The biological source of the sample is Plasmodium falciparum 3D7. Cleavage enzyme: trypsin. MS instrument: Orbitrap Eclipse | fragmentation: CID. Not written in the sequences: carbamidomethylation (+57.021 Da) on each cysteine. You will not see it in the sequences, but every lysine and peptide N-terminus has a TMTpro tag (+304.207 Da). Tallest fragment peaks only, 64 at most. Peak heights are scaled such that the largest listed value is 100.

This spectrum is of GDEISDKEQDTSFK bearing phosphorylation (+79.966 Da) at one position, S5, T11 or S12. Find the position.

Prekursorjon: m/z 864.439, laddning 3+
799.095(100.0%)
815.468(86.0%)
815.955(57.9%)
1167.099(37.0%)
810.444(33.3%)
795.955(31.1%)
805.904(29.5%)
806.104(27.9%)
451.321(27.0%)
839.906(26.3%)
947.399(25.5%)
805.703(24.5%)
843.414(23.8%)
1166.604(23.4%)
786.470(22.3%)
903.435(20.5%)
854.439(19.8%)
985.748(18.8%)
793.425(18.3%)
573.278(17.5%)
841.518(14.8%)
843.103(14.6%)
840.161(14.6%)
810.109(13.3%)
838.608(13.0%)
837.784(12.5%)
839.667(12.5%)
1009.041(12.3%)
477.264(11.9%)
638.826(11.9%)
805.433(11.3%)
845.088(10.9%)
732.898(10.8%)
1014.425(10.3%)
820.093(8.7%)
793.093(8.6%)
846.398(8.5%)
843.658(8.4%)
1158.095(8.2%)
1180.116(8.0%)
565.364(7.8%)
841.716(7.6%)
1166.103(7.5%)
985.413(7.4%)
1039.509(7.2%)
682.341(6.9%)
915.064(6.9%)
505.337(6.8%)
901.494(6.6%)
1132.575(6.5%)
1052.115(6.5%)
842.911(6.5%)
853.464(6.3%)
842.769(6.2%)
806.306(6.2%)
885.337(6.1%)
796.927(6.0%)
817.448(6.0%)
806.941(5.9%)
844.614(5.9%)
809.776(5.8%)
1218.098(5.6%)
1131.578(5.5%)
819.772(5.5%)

The modification is placed on S5, which gives GDEIS(ph)DKEQDTSFK. With the modification on S5 there is a fit to y4+ at 786.470, y8++ at 795.955 and y5+ at 901.494; with it on T11 there is not. Placement on S5 fits y4+ at 786.470, y8++ at 795.955 and y5+ at 901.494; placement on S12 does not.

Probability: 99%
Ion assignments: 451.321 [y1+], 477.264 [b2+], 732.898 [b8-H3PO4++], 786.470 [y4+], 795.955 [y8++], 796.927 [b9-H3PO4++], 853.464 [y9++], 854.439 [b10-H3PO4++], 901.494 [y5+], 903.435 [b10++], 1009.041 [y12-H3PO4++]